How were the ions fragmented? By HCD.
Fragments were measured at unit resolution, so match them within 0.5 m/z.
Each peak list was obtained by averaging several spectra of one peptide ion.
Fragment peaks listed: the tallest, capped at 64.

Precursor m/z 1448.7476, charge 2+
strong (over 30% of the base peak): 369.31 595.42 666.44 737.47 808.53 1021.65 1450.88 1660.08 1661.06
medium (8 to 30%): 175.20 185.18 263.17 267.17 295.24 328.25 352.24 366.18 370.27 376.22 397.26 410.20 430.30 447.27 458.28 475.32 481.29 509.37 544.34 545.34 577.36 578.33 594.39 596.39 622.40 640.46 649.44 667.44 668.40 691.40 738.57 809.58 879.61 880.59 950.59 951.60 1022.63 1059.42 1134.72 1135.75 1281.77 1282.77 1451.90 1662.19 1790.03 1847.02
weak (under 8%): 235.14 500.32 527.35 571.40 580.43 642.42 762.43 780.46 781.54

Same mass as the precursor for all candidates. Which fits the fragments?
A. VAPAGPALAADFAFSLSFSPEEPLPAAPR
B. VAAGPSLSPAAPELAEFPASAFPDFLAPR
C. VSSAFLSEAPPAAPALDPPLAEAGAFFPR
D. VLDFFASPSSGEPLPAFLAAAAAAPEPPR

Which one? D, VLDFFASPSSGEPLPAFLAAAAAAPEPPR. Matched b and y ions by option: 1 for A, 4 for B, 1 for C and 18 for D.

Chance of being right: 0.99
Marked peaks: y_1 +R at 175.20, y_3 +PP at 369.31, y_5 +PE at 595.42, y_6 +A at 666.44, y_7 +A at 737.47, y_8 +A at 808.53, y_9 +A at 879.61, y_10 +A at 950.59, y_11 +A at 1021.65, y_12 +L at 1134.72, y_13 +F at 1281.77, y_17 at 1660.08, y_22^2 at 1059.42, b_3 +VLD at 328.25, b_4 +F at 475.32, b_5 +F at 622.40, b_7 +AS at 780.46, y_3-17 at 352.24, y_4-17 at 481.29, y_5-18 at 577.36, y_5-17 at 578.33, y_6-17 at 649.44, b_4-17 at 458.28, b_7-18 at 762.43, a_2 at 185.18, a_4 at 447.27, a_5 at 594.39, y_3 iso1 at 370.27, y_5 iso1 at 596.39, y_6 iso1 at 667.44, y_7 iso1 at 738.57, y_8 iso1 at 809.58, y_9 iso1 at 880.59, y_10 iso1 at 951.60, y_11 iso1 at 1022.63, y_12 iso1 at 1135.75, y_13 iso1 at 1282.77, y_17 iso1 at 1661.06